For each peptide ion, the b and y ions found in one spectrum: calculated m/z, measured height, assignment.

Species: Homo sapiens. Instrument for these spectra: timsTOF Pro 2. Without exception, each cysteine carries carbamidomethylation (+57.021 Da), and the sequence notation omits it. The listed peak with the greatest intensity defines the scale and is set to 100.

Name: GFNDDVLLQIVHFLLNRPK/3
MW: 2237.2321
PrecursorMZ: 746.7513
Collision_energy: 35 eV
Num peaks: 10
682.912 86 y11++
739.454 38 y12++
740.478 47 y6+
795.996 100 y13++
845.530 27 y14++
887.546 15 y7+
960.557 14 y16++
1002.489 28 b9+
1017.578 32 y17++
1123.673 51 y9+

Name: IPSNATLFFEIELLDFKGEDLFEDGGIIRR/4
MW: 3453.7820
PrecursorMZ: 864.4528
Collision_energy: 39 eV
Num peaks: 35
298.176 16 b3+
336.219 30 y6++
393.733 35 y7++
412.219 27 b4+
444.304 38 y3+
483.256 61 b5+
531.788 21 y9++
584.304 19 b6+
588.330 33 y10++
614.410 30 y5+
645.844 30 y11++
671.431 53 y6+
697.388 83 b7+
738.876 16 y13++
786.458 16 y7+
802.923 30 y14++
844.456 54 b8+
876.457 20 y15++
933.971 100 y16++
990.513 36 y17++
991.525 31 b9+
1047.055 18 y18++
1111.576 73 y19++
1120.567 32 b10+
1168.118 44 y20++
1175.653 27 y10+
1232.640 46 y21++
1233.651 10 b11+
1290.680 9 y11+
1306.174 27 y22++
1362.694 18 b12+
1379.708 35 y23++
1436.250 15 y24++
1476.744 7 y13+
1622.830 7 y28++

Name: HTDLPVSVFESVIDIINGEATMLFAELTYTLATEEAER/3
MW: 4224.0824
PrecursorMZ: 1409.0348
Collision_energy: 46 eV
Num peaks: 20
375.199 48 y3+
504.241 47 y4+
633.284 15 y5+
663.346 76 b6+
734.332 39 y6+
805.369 70 y7+
918.453 55 y8+
1019.500 77 y9+
1173.562 82 y21++
1182.564 20 y10+
1185.088 100 b22++
1230.584 33 y22++
1283.611 17 y11+
1287.126 15 y23++
1311.658 15 b12+
1350.683 62 b25++
1415.204 15 b26++
1471.746 42 b27++
1596.775 15 y14+
1654.326 39 b30++

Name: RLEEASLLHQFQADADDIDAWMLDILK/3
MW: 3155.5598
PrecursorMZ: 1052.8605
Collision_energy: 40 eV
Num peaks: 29
260.197 77 y2+
373.281 53 y3+
525.291 89 b9++
528.278 40 b4+
589.320 84 b10++
662.854 100 b11++
686.347 14 b6+
726.883 63 b12++
732.432 33 y6+
762.402 29 b13++
799.431 14 b7+
819.915 88 b14++
855.434 42 b15++
912.947 41 b16++
970.461 14 b17++
990.475 34 y17++
1027.003 60 b18++
1049.574 15 b9+
1054.504 33 y18++
1084.516 49 b19++
1104.576 44 y9+
1120.035 42 b20++
1123.033 78 y19++
1213.075 69 b21++
1217.660 29 y10+
1335.137 47 b23++
1447.714 34 y12+
1518.751 16 y13+
1633.778 55 y14+

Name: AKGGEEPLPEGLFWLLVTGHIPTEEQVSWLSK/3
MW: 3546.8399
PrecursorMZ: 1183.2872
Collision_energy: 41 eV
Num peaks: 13
443.225 96 b5+
572.267 41 b6+
620.340 88 y5+
782.404 100 b8+
812.922 55 b15++
918.998 22 b17++
1008.500 47 b10+
1123.104 45 b21++
1171.631 43 b22++
1178.605 45 b12+
1185.628 20 y20++
1303.653 53 y11+
1553.318 22 y27++

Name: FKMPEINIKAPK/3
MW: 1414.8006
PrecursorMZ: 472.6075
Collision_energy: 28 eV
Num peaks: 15
244.166 32 y2+
315.203 62 y3+
407.211 38 b3+
443.298 65 y4+
456.779 33 y8++
505.306 97 y9++
556.382 36 y5+
570.826 40 y10++
635.355 31 b11++
670.425 100 y6+
746.391 36 b6+
783.509 79 y7+
860.433 13 b7+
912.551 32 y8+
1009.604 53 y9+

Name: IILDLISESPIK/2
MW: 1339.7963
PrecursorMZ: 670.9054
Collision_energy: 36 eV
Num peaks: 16
227.175 14 b2+
260.197 2 y2+
340.259 6 b3+
357.250 40 y3+
444.282 46 y4+
455.286 50 b4+
568.370 8 b5+
573.324 24 y5+
660.356 100 y6+
681.455 10 b6+
773.440 59 y7+
886.524 37 y8+
984.561 13 b9+
1001.551 46 y9+
1114.635 92 y10+
1227.719 10 y11+

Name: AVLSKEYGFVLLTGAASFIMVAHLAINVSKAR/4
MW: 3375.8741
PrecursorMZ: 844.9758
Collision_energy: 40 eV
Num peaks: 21
374.251 69 y3+
461.283 12 y4+
498.263 56 b9++
604.340 92 b11++
660.882 93 b12++
674.394 67 y6+
787.478 67 y7+
848.451 14 b8+
858.516 49 y8+
878.998 68 y16++
914.517 42 y17++
978.546 100 y19++
995.520 92 b9+
1029.070 13 y20++
1085.612 29 y21++
1094.588 42 b10+
1099.600 15 b21++
1108.659 36 y10+
1179.696 26 y11+
1207.672 29 b11+
1278.764 27 y12+

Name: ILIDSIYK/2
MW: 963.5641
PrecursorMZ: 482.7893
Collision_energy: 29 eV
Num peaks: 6
310.176 39 y2+
423.260 48 y3+
510.292 72 y4+
625.319 81 y5+
738.403 100 y6+
851.487 11 y7+

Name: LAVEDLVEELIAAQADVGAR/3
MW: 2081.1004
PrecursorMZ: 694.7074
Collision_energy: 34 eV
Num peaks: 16
402.246 13 y4+
413.239 18 b4+
517.273 18 y5+
528.266 19 b5+
588.310 100 y6+
641.350 14 b6+
716.369 81 y7+
740.419 46 b7+
787.406 38 y8+
858.443 38 y9+
869.461 29 b8+
971.527 26 y10+
998.504 35 b9+
1111.588 41 b10+
1213.654 62 y12+
1295.709 13 b12+